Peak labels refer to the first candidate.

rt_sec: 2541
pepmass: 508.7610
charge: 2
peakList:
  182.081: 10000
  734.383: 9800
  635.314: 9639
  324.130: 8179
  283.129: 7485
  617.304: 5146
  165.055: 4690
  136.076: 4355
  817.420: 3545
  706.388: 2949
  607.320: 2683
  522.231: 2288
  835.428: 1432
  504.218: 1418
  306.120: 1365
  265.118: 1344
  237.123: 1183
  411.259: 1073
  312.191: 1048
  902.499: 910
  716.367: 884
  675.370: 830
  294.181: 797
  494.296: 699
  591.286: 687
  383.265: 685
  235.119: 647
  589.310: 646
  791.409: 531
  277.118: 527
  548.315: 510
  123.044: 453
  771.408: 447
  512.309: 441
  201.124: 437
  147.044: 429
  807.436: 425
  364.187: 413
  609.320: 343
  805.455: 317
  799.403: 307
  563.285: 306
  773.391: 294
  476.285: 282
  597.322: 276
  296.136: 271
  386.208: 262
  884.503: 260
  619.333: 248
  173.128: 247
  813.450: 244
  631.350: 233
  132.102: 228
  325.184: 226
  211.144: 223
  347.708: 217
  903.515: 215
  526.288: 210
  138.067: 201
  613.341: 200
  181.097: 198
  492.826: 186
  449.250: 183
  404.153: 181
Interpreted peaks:
136.08  imm(Y)
173.13  internal-VT-28
182.08  y1
201.12  internal-VT
235.12  internal-HP
265.12  y2-18
283.13  y2
294.18  internal-PTL-18
296.14  a3
306.12  b3-18
312.19  internal-PTL
324.13  b3
364.19  y3-18
411.26  internal-PTLV
449.25  internal-HPTL
504.22  b5-18
512.31  internal-PTLVT
522.23  b5
607.32  a6
617.30  b6-18
635.31  b6
675.37  y6-18
706.39  a7
716.37  b7-18
734.38  b7
807.44  a8
817.42  b8-18
835.43  b8
Possible identities:
1. DAHPTLVTY	99%
Modified residues: none
Calculated monoisotopic mass: 1015.4975 Da
Matched intensity: 81%
Protein match: N(6)-adenosine-methyltransferase catalytic subunit METTL3 (METTL3, Q86U44)
Neutral mass: 1015.507 Da

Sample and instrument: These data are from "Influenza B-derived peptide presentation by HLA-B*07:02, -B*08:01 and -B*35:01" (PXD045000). Taxon: Homo sapiens. The study identifies influenza B virus peptides presented by HLA-B*07:02, -B*08:01 and -B*35:01, using C1R B-lymphoblastoid cells transfected with each allele, infected with influenza B or left uninfected, and profiling HLA class I immunopeptidomes. This deposit holds the uninfected C1R.B*07:02 and C1R.B*35:01 samples, each split into 9 peptide fraction pools. Recorded for this sample: strain: C1R.B*35:01; material: B-lymphoblastoid cells; genotype: transfected with HLA-B*35:01; treatment: uninfected; extract: HLA class I peptides immunopurified with W6/32 antibody; fraction: pool 5. The peptides were not produced by a protease digestion step. Acquisition was done on Q Exactive.